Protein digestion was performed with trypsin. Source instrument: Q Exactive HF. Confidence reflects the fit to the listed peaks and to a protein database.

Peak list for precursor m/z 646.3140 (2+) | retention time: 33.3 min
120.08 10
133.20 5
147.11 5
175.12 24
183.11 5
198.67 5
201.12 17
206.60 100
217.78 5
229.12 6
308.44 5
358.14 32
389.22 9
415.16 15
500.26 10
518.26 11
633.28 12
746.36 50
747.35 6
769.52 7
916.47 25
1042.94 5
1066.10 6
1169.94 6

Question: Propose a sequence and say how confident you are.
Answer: EVM[+15.9949]GILDEVDR (very strong)

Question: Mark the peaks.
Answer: y1 175.12, y3 389.22, y4 518.26, y5 633.28, y6 746.36, y8 916.47, b2 229.12, b3-18 358.14, b4-18 415.16, a2 201.12

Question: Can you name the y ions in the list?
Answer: y1, y3, y4, y5, y6 and y8.

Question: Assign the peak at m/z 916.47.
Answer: For m/z 916.47, the assignment is y8: the last 8 residues (GILDEVDR), charge 1+.

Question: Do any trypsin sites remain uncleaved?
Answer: There are none.

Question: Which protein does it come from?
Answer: S9 family peptidase (PFDSM3638_01530, A0A5C0XQD1), residues 253 to 263.